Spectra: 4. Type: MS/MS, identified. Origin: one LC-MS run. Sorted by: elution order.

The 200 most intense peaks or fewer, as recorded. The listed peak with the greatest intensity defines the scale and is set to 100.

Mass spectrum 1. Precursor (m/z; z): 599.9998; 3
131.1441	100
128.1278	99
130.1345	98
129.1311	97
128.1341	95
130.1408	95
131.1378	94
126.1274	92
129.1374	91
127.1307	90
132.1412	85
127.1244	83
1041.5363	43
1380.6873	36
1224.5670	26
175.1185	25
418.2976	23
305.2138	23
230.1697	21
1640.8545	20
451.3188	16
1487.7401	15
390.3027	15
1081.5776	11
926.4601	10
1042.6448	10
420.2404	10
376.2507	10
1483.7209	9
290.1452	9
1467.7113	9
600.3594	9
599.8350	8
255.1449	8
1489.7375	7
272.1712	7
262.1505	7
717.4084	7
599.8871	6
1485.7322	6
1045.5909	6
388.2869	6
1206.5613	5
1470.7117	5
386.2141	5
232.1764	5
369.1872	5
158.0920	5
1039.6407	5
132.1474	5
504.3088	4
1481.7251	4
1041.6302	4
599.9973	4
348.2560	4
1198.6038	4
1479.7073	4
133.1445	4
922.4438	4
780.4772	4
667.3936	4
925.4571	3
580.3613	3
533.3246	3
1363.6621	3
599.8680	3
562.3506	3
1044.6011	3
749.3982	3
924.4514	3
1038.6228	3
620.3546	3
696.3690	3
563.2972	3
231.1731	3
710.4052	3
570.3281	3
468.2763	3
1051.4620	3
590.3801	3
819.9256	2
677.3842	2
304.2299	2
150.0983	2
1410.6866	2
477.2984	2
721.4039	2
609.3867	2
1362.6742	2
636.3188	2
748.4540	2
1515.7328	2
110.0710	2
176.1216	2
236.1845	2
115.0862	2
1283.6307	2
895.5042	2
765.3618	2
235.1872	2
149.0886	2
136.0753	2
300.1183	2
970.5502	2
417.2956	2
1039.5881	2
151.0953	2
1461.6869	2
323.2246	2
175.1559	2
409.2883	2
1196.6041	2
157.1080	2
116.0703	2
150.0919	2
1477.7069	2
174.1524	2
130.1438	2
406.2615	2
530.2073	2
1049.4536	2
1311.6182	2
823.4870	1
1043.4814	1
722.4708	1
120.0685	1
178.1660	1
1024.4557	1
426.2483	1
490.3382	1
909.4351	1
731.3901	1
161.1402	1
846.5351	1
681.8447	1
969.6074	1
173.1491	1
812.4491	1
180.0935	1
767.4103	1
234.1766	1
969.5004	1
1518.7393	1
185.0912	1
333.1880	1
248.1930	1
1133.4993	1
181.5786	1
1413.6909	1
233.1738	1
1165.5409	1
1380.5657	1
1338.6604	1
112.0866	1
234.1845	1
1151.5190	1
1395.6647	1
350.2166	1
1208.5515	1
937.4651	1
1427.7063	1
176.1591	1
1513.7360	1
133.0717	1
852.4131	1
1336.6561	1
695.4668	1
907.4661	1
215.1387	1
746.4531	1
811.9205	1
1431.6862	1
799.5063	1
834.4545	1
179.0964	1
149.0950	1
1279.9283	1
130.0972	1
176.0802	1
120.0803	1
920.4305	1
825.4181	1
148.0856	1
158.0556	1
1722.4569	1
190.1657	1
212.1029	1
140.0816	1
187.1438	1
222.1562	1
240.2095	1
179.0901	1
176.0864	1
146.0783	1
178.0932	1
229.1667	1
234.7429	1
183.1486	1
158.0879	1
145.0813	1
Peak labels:
mz,ion
112.0866,R-NH3 immonium
126.1274,reporter ion
127.1244,reporter ion
127.1307,reporter ion
128.1278,reporter ion
128.1341,reporter ion
129.1311,reporter ion
129.1374,reporter ion
130.1345,reporter ion
130.1408,reporter ion
130.1438,reporter ion
131.1378,reporter ion
131.1441,reporter ion
132.1412,reporter ion
132.1474,reporter ion
133.1445,reporter ion
157.1080,y1-H2O
158.0920,y1-NH3
175.1185,y1
290.1452,y2
300.1183,PSD internal
305.2138,cleaved tag
390.3027,a1
418.2976,b1
426.2483,y4++
530.2073,PSDTE internal
599.9973,precursor+++
681.8447,y9-H2O++
717.4084,b4
834.4545,y4-NH3
1081.5776,y6
1196.6041,y7
1283.6307,y8
1362.6742,y9-H2O
1363.6621,y9-NH3
1380.6873,y9
ID: (tmtpro)-LPSDTEK(tmtpro)EDR
Match confidence: 99%

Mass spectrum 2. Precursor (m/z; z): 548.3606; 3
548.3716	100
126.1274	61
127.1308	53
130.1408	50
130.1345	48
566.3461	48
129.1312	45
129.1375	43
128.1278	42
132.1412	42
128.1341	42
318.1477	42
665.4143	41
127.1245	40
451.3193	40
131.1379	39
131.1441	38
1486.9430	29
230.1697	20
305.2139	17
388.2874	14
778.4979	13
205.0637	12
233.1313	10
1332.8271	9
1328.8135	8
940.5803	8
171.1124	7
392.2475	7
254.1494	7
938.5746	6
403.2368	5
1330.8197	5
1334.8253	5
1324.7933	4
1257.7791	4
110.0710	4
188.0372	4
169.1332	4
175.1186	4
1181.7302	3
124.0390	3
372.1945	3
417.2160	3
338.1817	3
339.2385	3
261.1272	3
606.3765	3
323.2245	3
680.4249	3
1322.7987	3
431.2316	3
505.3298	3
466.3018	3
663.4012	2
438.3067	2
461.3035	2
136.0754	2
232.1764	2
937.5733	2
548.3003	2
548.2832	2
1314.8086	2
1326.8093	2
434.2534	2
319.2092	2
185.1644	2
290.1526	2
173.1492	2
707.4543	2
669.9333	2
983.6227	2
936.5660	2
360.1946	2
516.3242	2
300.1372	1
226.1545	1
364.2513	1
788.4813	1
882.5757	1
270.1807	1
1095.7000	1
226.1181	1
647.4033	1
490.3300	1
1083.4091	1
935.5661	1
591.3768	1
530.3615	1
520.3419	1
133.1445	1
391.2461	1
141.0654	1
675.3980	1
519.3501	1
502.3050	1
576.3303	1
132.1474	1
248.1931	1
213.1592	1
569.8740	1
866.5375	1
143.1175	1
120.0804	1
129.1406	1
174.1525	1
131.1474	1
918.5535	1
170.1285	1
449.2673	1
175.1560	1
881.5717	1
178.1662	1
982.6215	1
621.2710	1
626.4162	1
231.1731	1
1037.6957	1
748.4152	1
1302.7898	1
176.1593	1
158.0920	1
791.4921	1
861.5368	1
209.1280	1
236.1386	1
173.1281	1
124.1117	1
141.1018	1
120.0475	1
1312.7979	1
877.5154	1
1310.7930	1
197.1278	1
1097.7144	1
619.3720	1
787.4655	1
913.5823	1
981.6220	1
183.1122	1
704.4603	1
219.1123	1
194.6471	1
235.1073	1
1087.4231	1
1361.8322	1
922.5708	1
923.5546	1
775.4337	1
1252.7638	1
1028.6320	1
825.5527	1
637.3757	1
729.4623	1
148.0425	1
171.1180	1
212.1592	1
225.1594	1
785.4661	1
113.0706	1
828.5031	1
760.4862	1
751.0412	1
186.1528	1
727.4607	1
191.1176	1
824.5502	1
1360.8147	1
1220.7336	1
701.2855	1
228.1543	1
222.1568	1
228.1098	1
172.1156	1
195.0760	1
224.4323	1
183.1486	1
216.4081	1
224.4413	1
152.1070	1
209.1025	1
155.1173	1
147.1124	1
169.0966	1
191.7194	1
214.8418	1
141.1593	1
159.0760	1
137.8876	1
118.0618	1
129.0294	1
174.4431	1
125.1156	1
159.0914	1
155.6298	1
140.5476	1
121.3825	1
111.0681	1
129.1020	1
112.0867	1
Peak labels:
mz,ion
126.1274,reporter ion
127.1245,reporter ion
127.1308,reporter ion
128.1278,reporter ion
128.1341,reporter ion
129.1312,reporter ion
129.1375,reporter ion
129.1406,reporter ion
130.1345,reporter ion
130.1408,reporter ion
131.1379,reporter ion
131.1441,reporter ion
131.1474,reporter ion
132.1412,reporter ion
132.1474,reporter ion
133.1445,reporter ion
305.2139,cleaved tag
364.2513,a1
392.2475,b1
451.3193,y1
505.3298,b2
519.3501,y4++
530.3615,y2-H2O
569.8740,y5++
606.3765,b3
626.4162,y6++
663.4012,b4
1037.6957,y4
1095.7000,b5
ID: (tmtpro)-SLTGK(tmtpro)PK(tmtpro)
Match confidence: 90%

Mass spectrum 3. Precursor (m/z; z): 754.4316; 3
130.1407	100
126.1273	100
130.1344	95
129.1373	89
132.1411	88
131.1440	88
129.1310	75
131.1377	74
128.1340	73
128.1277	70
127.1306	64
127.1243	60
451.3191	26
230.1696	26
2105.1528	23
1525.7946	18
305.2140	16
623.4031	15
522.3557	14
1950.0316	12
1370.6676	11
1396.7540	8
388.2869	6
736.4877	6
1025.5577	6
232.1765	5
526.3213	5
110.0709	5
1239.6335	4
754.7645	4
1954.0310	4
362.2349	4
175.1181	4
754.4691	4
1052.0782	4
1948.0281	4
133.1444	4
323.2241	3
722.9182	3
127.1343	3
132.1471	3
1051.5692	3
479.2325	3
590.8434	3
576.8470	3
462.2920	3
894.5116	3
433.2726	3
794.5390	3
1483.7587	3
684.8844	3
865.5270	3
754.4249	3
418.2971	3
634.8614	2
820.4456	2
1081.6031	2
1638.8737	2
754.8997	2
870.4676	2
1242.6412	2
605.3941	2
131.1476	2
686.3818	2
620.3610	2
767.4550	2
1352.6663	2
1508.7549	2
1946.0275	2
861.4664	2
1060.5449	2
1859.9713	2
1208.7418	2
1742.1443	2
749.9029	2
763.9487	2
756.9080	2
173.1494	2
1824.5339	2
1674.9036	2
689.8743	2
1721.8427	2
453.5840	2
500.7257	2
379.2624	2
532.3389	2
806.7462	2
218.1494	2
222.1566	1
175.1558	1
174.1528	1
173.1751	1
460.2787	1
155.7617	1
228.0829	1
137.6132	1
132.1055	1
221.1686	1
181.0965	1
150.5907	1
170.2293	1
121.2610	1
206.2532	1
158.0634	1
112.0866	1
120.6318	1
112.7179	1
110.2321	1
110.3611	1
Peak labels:
mz,ion
126.1273,reporter ion
127.1243,reporter ion
127.1306,reporter ion
127.1343,reporter ion
128.1277,reporter ion
128.1340,reporter ion
129.1310,reporter ion
129.1373,reporter ion
130.1344,reporter ion
130.1407,reporter ion
131.1377,reporter ion
131.1440,reporter ion
131.1476,reporter ion
132.1411,reporter ion
132.1471,reporter ion
133.1444,reporter ion
305.2140,cleaved tag
362.2349,b1
433.2726,y5++
451.3191,y1
462.2920,b3++
522.3557,y2
526.3213,b4++
590.8434,b5++
605.3941,y3-H2O
623.4031,y3
689.8743,b7-H2O++
736.4877,y4
754.4249,precursor+++
754.7645,precursor+++ iso1
794.5390,b2
861.4664,b10-H2O++
865.5270,y5
870.4676,b10++
1081.6031,y7
1396.7540,b7
1508.7549,b8-NH3
1525.7946,b8
1638.8737,b9
ID: (tmtpro)-GK(tmtpro)EQESEELTAK(tmtpro)
Match confidence: 99%

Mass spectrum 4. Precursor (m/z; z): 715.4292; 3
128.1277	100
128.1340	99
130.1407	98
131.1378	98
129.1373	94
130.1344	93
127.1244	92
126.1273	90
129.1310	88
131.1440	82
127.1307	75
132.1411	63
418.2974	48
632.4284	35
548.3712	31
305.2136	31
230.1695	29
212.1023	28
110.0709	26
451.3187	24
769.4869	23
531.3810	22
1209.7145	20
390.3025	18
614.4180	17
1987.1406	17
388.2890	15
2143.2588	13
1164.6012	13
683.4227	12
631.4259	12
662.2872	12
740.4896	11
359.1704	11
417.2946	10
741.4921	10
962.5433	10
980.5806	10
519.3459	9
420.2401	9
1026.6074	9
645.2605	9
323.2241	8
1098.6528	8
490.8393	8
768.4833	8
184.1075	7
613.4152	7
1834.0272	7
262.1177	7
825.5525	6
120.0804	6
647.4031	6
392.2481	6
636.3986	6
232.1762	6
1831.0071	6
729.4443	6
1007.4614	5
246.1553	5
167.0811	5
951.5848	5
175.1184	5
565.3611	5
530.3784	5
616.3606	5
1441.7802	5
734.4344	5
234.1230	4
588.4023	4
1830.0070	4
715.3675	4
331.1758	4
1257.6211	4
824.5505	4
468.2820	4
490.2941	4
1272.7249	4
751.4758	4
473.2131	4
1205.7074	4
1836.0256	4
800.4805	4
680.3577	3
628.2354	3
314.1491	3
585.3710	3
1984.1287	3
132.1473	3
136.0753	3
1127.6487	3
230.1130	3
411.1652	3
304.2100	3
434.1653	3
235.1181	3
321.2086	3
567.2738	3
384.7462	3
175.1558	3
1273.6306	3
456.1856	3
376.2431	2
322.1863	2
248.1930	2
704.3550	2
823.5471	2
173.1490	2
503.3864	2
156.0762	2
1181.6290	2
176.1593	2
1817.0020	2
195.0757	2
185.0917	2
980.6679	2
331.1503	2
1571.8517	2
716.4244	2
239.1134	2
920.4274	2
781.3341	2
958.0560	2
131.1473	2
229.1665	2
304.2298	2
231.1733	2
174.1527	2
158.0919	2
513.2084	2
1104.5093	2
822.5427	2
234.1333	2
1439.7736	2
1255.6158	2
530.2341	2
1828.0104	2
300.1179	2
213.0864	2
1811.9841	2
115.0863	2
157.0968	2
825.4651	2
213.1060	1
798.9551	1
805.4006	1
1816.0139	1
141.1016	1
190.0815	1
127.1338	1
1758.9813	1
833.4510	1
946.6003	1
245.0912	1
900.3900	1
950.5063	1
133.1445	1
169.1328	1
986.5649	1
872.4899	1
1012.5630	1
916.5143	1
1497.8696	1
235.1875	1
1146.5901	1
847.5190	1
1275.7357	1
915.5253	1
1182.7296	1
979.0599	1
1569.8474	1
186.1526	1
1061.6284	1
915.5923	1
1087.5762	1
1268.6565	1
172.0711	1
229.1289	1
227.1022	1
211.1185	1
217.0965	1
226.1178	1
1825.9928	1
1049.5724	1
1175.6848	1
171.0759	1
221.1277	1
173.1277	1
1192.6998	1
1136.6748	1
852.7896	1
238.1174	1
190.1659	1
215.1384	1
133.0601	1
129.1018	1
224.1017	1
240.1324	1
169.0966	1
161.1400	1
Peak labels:
mz,ion
126.1273,reporter ion
127.1244,reporter ion
127.1307,reporter ion
127.1338,reporter ion
128.1277,reporter ion
128.1340,reporter ion
129.1310,reporter ion
129.1373,reporter ion
130.1344,reporter ion
130.1407,reporter ion
131.1378,reporter ion
131.1440,reporter ion
131.1473,reporter ion
132.1411,reporter ion
132.1473,reporter ion
133.1445,reporter ion
305.2136,cleaved tag
390.3025,a1
418.2974,b1
451.3187,y1
490.8393,y3++
519.3459,b2
548.3712,y2
647.4031,b3
734.4344,b4
798.9551,b9++
847.5190,b5
962.5433,b6
980.6679,y3
1049.5724,b7
1146.5901,b8-H2O
1164.6012,b8
1182.7296,y5
1497.8696,y8
ID: (tmtpro)-LTQSLDSDK(tmtpro)PK(tmtpro)
Match confidence: 99%

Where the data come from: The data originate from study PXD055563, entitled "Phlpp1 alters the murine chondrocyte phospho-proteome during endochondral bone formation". Biological source: Mus musculus. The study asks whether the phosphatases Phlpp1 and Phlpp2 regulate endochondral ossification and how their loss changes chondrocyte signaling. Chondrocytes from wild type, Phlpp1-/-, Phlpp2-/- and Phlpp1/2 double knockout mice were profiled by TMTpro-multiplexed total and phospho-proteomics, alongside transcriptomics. Sample details: material: chondrocytes; extract: total protein (unenriched); fraction: 11. The proteins were cleaved with trypsin. These spectra were measured on Orbitrap Fusion Lumos.